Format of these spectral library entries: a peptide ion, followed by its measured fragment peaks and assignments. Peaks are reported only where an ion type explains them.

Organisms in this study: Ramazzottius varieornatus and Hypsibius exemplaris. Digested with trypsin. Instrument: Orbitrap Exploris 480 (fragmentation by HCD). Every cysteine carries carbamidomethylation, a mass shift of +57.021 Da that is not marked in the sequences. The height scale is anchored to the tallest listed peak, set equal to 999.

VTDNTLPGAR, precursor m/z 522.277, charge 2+
(173.128, 504) "a(2)"
(201.124, 168) "b(2)"
(331.123, 239) "internal TDN"
(400.232, 999) "y(4)"
(513.318, 252) "y(5)"
(614.360, 286) "y(6)"
(728.407, 445) "y(7)"
(843.435, 769) "y(8)"
(944.473, 335) "y(9)"
Confidence: 99%

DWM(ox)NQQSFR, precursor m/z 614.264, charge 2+
(159.092, 135) "W immonium"
(175.119, 225) "y(1)"
(262.084, 60) "internal M(ox)N"
(274.119, 657) "a(2)"
(284.104, 122) "b(2)-H2O"
(302.114, 277) "b(2)"
(322.187, 140) "y(2)"
(385.151, 98) "b(3)-CH4SO"
(390.146, 33) "internal M(ox)NQ"
(409.219, 359) "y(3)"
(431.141, 47) "b(3)-H2O"
(449.145, 147) "b(3)"
(455.200, 54) "y(7)-NH3²⁺"
(463.711, 68) "y(7)²⁺"
(520.252, 82) "y(4)-NH3"
(537.278, 346) "y(4)"
(556.750, 37) "y(8)²⁺"
(582.269, 101) "parent-CH4SO²⁺"
(648.308, 110) "y(5)-NH3"
(665.337, 285) "y(5)"
(762.354, 153) "y(6)-NH3"
(779.380, 999) "y(6)"
(862.417, 544) "y(7)-CH4SO"
(909.394, 82) "y(7)-NH3"
(926.415, 570) "y(7)"
Confidence: 99%

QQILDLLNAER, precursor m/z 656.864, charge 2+
(175.120, 251) "y(1)"
(239.113, 287) "b(2)-H2O"
(240.099, 341) "b(2)-NH3"
(257.124, 220) "b(2)"
(342.203, 173) "internal ILD"
(352.201, 98) "b(3)-H2O"
(353.183, 310) "b(3)-NH3"
(489.249, 194) "y(4)"
(580.315, 95) "b(5)-H2O"
(602.326, 330) "y(5)"
(647.862, 707) "parent-H2O²⁺"
(715.418, 416) "y(6)"
(830.436, 999) "y(7)"
(943.520, 921) "y(8)"
(1056.599, 640) "y(9)"
Confidence: 99%

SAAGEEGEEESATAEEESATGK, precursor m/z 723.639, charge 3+
(159.076, 696) "b(2)"
(173.093, 239) "internal AT"
(186.124, 125) "y(2)-H2O"
(187.072, 249) "internal GE"
(201.086, 108) "internal AE"
(204.135, 365) "y(2)"
(230.113, 186) "b(3)"
(241.083, 209) "internal EE-H2O"
(259.093, 338) "internal EE"
(305.181, 275) "y(3)"
(316.114, 209) "internal GEE"
(398.170, 115) "b(5)-H2O"
(416.176, 186) "b(5)"
(463.249, 396) "y(5)"
(545.221, 185) "b(6)"
(592.298, 331) "y(6)"
(703.324, 145) "y(7)-H2O"
(721.341, 662) "y(7)"
(731.297, 213) "b(8)"
(832.366, 186) "y(8)-H2O"
(850.372, 999) "y(8)"
(921.414, 773) "y(9)"
(989.365, 168) "b(10)"
(1022.458, 590) "y(10)"
(1058.389, 235) "b(11)-H2O"
(1075.490, 155) "y(11)-H2O"
(1093.481, 168) "y(11)"
(1162.509, 147) "y(12)-H2O"
(1180.542, 136) "y(12)"
(1292.556, 138) "y(13)-NH3"
Confidence: 99%

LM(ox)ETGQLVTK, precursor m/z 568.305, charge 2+
(129.102, 121) "y(1)-H2O"
(147.113, 157) "y(1)"
(197.128, 204) "b(2)-CH4SO"
(248.160, 403) "y(2)"
(261.128, 381) "b(2)"
(347.229, 98) "y(3)"
(460.310, 96) "y(4)"
(536.306, 150) "parent-CH4SO²⁺"
(645.396, 303) "y(6)"
(746.433, 444) "y(7)"
(857.478, 173) "y(8)-H2O"
(875.485, 999) "y(8)"
(1022.508, 101) "y(9)"
Confidence: 99%